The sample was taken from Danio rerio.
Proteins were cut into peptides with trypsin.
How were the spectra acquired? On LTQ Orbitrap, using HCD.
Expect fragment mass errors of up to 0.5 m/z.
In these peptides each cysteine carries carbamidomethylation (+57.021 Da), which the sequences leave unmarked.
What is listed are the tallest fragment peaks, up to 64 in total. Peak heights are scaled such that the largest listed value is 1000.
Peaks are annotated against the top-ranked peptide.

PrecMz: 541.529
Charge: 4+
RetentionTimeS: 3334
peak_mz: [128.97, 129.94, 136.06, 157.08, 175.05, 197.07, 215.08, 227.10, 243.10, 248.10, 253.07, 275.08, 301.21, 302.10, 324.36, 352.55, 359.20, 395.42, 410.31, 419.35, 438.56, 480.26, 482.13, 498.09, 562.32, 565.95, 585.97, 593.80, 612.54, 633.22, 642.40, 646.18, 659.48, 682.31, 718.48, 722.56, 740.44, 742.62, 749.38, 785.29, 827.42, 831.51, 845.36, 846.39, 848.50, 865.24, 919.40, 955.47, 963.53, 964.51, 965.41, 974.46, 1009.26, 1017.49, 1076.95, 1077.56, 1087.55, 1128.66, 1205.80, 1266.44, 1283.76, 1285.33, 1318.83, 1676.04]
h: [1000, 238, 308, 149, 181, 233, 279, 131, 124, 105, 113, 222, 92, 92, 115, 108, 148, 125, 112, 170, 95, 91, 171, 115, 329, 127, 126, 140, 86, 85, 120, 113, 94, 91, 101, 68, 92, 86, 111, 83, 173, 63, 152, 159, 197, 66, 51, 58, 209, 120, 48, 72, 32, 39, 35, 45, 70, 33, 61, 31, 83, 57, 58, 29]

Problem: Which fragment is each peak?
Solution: 128.97 = y1-H2O | 136.06 = imm Y | 157.08 = a2 | 248.10 = y2 | 395.42 = y7++ | 480.26 = b5 | 562.32 = y5 | 682.31 = b7 | 785.29 = y14++ | 827.42 = b8-H2O | 845.36 = b8 | 865.24 = b16++ | 963.53 = y9 | 964.51 = y9 M+1 | 1009.26 = b19++ | 1087.55 = b10 | 1205.80 = y11 | 1318.83 = y12

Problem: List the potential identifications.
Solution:
1) LASAHDSYIEISSNIKEGTK: 99%

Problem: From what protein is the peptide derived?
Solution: Programmed cell death 6-interacting protein (pdcd6ip, A0A8M2B6D5), residues 658 to 677.

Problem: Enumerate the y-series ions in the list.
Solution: y2, y5, y7, y9, y11, y12 and y14.

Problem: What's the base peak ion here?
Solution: You are looking at y1-H2O at m/z 128.97, which corresponds to the last residue (K), charge 1+ after loss of water.

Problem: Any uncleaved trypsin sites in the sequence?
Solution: The missed-cleavage count is 1, with no cut after K16.